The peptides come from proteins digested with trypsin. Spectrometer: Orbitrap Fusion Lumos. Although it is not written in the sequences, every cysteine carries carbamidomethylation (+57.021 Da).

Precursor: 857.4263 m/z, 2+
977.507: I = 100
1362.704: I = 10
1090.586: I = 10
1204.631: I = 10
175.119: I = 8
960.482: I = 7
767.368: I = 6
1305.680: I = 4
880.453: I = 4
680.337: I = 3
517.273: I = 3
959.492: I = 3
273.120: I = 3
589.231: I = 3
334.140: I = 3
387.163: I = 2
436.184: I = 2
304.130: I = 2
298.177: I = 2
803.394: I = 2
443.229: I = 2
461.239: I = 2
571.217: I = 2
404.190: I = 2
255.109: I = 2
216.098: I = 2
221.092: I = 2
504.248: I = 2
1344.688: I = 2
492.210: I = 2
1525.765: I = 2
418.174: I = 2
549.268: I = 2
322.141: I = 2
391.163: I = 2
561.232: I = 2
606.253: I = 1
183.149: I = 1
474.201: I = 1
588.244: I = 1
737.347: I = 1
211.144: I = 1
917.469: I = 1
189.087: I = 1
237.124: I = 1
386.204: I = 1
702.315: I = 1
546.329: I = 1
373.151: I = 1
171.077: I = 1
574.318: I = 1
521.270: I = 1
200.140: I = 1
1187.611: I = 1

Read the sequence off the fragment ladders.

The neutral mass of the precursor (m/z 857.4263, 2+) is 1712.838 Da.

y series | from C-terminus | start H2O + H+ (19.018):
y1 175.119: +156.101 = R
y3 404.190: +229.071 = a mass that would fit D + N
y4 517.273: +113.083 = L/I
y5 680.337: +163.064 = Y
y6 767.368: +87.031 = S
y7 880.453: +113.085 = L/I
y8 977.507: +97.054 = P
y9 1090.586: +113.079 = L/I
y10 1204.631: +114.045 = N
y11 1305.680: +101.049 = T
y12 1362.704: +57.024 = G
y13 1525.765: +163.061 = Y
MH+ minus the last y ion: 188.08 = a mass that would fit G + M, or S + T

In the b series, reading runs from the N-terminus and begins at a proton (1.007):
b2 189.087: +188.080 = a mass that would fit G + M, or S + T
b(n) 737.347: +548.260 = a gap (residues unknown)

Result: <188.080>YGTNLPLSYL<229.071>R, incomplete where a mass is shown. L stands for leucine or isoleucine, which have the same mass.

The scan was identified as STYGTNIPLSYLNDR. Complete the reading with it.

- ST: calculated 188.080, observed 188.080
- ND: calculated 229.070, observed 229.071
Calculated mass 1712.837 Da; observed 1712.838 Da.

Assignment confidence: almost certain
Assigned peaks:
b2-H2O: 171.077
y1: 175.119
internal IP-CO: 183.149
b2: 189.087
internal IP: 211.144
internal TN: 216.098
internal YG: 221.092
y2-NH3: 273.120
internal PLS: 298.177
internal TYG-H2O: 304.130
internal TYG: 322.141
b3-H2O: 334.140
internal GTNI: 386.204
y3-NH3: 387.163
b4-H2O: 391.163
y3: 404.190
internal YGTN: 436.184
internal PLSY: 461.239
b5-H2O: 492.210
y4: 517.273
b6-H2O: 606.253
y5: 680.337
b7: 737.347
y6: 767.368
y7: 880.453
y8-H2O: 959.492
y8-NH3: 960.482
y8: 977.507
y9: 1090.586
y10-NH3: 1187.611
y10: 1204.631
y11: 1305.680
y12-H2O: 1344.688
y12: 1362.704
y13: 1525.765